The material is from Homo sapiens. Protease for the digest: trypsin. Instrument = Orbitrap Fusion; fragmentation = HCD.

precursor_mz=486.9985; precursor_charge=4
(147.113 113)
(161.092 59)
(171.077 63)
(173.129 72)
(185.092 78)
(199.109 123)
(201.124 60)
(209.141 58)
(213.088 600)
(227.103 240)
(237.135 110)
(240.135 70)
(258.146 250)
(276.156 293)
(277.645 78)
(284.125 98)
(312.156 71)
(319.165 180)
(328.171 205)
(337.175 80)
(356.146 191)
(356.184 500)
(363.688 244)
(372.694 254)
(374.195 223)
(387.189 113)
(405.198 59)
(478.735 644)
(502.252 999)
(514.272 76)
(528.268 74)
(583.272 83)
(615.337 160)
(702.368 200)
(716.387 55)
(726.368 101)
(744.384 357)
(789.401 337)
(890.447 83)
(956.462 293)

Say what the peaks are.
147.113 = y1, 173.129 = int VT-CO, 185.092 = int PD-CO, 199.109 = int PT, 201.124 = int VT, 209.141 = a2, 213.088 = int PD, 227.103 = int PE, 237.135 = b2, 258.146 = y2-H2O, 276.156 = y2, 277.645 = b5-H2O 2+, 284.125 = int APD, 312.156 = int PDV, 328.171 = b6-H2O 2+, 337.175 = b6 2+, 356.146 = int PEE, 356.184 = b3-H2O, 363.688 = b7-H2O 2+, 372.694 = b7 2+, 374.195 = b3, 387.189 = y3-H2O, 405.198 = y3, 478.735 = b9 2+, 502.252 = y4, 528.268 = b10 2+, 583.272 = int PTTAPD, 615.337 = y5, 702.368 = y6, 716.387 = a7, 726.368 = b7-H2O, 744.384 = b7, 789.401 = y7, 890.447 = y8, 956.462 = b9

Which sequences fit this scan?
HVHPTTAPDVTSSLPEEK
Probability correct: 99%

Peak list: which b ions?
b2, b3, b6, b7, b9 and b10.

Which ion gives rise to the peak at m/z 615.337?
m/z 615.337 is identified as y5, representing the last 5 residues (LPEEK), charge 1+.